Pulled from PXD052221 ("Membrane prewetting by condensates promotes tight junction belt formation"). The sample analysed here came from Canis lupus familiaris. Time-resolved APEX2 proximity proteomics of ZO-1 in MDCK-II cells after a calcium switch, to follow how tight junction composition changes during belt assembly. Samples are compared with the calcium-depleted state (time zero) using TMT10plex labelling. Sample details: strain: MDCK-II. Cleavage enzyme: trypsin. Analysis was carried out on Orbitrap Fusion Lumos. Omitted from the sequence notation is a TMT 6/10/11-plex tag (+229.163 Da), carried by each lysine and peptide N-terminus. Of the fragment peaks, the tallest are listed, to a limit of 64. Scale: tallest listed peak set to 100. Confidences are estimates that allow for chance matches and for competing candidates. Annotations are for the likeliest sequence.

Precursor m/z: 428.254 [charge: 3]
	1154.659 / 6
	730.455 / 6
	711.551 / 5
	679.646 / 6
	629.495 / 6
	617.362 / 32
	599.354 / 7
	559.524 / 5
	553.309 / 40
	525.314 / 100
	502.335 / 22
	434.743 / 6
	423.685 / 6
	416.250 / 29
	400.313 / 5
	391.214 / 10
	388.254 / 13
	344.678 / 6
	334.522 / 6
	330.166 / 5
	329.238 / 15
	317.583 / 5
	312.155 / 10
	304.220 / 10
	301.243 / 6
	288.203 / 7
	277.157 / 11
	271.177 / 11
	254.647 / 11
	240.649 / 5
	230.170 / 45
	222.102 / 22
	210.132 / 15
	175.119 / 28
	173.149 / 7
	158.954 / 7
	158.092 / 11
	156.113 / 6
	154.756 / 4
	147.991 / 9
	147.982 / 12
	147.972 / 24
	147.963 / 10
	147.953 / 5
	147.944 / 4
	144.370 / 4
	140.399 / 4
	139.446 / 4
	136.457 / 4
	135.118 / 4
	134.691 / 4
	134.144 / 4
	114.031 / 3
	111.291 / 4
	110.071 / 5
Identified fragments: 175.119 (y1 +R) | 288.203 (y2 +L) | 502.335 (y4 +TI) | 617.362 (y5 +D) | 416.250 (b1 +W) | 553.309 (b2 +H) | 277.157 (b2^2) | 391.214 (b4^2 +ID) | 158.092 (y1-NH3) | 271.177 (y2-NH3) | 599.354 (y5-H2O) | 388.254 (a1) | 525.314 (a2) | 312.155 (int IDT-H2O) | 330.166 (int IDT) | 110.071 (immonium H) | 230.170 (whole tag)
Ranked matches:
- WHIDTILR (99%)
Matched intensity: 58%
Cleavages seen: 6 of 7
From protein: AP-1 complex subunit gamma (AP1G2, A0A8C0Q3E4)
Position in protein: 418-425
Protein's organism: Canis lupus